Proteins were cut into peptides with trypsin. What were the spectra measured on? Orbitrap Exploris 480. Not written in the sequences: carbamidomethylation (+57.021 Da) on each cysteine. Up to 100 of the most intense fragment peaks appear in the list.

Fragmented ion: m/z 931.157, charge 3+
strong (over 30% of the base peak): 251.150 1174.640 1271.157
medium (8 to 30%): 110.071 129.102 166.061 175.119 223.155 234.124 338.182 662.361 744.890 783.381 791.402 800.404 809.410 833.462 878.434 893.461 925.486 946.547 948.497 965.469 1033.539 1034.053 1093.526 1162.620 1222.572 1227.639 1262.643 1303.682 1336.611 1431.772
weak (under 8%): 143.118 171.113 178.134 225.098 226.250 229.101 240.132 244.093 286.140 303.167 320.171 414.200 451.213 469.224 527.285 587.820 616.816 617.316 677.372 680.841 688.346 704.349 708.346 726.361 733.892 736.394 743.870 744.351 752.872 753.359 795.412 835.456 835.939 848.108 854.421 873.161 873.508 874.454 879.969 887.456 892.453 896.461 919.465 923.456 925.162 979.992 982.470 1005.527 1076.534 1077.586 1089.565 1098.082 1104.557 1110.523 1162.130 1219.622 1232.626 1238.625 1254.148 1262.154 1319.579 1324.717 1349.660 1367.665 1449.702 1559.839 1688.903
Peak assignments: imm. H at 110.071; y1 at 175.119; a2 at 223.155; int HS at 225.098; int PM at 229.101; b2 at 251.150; b3-H2O at 320.171; b3 at 338.182; b4-H2O at 451.213; b4 at 469.224; y10²⁺ at 587.820; b11²⁺ at 616.816; b11²⁺ M+1 at 617.316; y5 at 677.372; b12²⁺ at 680.841; b6-H2O at 708.346; b6 at 726.361; b13²⁺ at 744.890; b7 at 783.381; b14-H2O²⁺ at 800.404; b14²⁺ at 809.410; y7 at 833.462; y14-NH3²⁺ at 835.939; y15²⁺ at 879.969; y23³⁺ at 893.461; b8 at 896.461; b16²⁺ at 923.456; precursor-NH3³⁺ at 925.486; y8 at 946.547; y16²⁺ at 948.497; b17²⁺ at 979.992; y9 at 1077.586; y19-NH3²⁺ at 1089.565; y19²⁺ at 1098.082; b10 at 1104.557; y20²⁺ at 1162.130; y10 at 1174.640; y21²⁺ at 1227.639; b11 at 1232.626; y22-H2O²⁺ at 1262.154; y22-NH3²⁺ at 1262.643; y22²⁺ at 1271.157; y11 at 1303.682; y12 at 1431.772; y13 at 1559.839
Proposed sequence: LHSMKEGIHAQQKEPMIGVNQLFR - 99%
Explained intensity: 62%
Backbone bonds with an ion: 19 of 23
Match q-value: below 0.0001
Precursor neutral mass: 2790.449 Da
Looks chimeric with: AVDQLNEQSSEPNIYR [z=2] - b2 at 171.113; b3 at 286.140; b4 at 414.200; b5 at 527.285; y5 at 662.361; y6 at 791.402; y7 at 878.434; y8 at 965.469; y9 at 1093.526; y10 at 1222.572; y11 at 1336.611; y12 at 1449.702